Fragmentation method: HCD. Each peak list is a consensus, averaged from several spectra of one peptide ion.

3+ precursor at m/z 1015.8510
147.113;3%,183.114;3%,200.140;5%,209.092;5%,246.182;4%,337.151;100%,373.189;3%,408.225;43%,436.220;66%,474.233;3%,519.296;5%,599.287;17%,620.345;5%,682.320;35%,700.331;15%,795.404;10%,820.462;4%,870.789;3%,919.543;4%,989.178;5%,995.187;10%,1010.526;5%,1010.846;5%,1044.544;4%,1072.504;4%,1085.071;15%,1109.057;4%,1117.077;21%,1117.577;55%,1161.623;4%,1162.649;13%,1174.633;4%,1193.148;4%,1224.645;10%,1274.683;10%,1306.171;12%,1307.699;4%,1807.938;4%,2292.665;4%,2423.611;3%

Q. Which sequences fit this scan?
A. E(pyro)PQVYTLPPSREEM(ox)TKNQVSLTC(cam)LVK [0.85]; else E(pyro)PQVYTLP(ox)PSREEMTKNQVSLTC(cam)LVK [0.05]; else E(pyro)PQVYTLPP(ox)SREEMTKNQVSLTC(cam)LVK [0.05]

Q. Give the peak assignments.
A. {"337.15": "b3", "436.22": "b4", "408.23": "a4", "682.32": "b6-H2O", "1117.08": "y19 2+", "599.29": "b5", "700.33": "b6", "1085.07": "y19-CH4SO 2+", "795.40": "b7-H2O", "519.30": "y4", "620.35": "y5", "209.09": "b2", "820.46": "y7", "1161.62": "y10", "246.18": "y2", "147.11": "y1", "373.19": "int(SRE)", "474.23": "int(TC(cam)LV)"}

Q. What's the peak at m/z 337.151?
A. It is b3 at m/z 337.151: the first 3 residues (EPQ), charge 1+.

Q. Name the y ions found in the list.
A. y1, y2, y4, y5, y7, y10 and y19.

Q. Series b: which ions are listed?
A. b2, b3, b4, b5 and b6.

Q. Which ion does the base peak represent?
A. m/z: 337.151 | Ion: b3 | Description: the first 3 residues (EPQ), charge 1+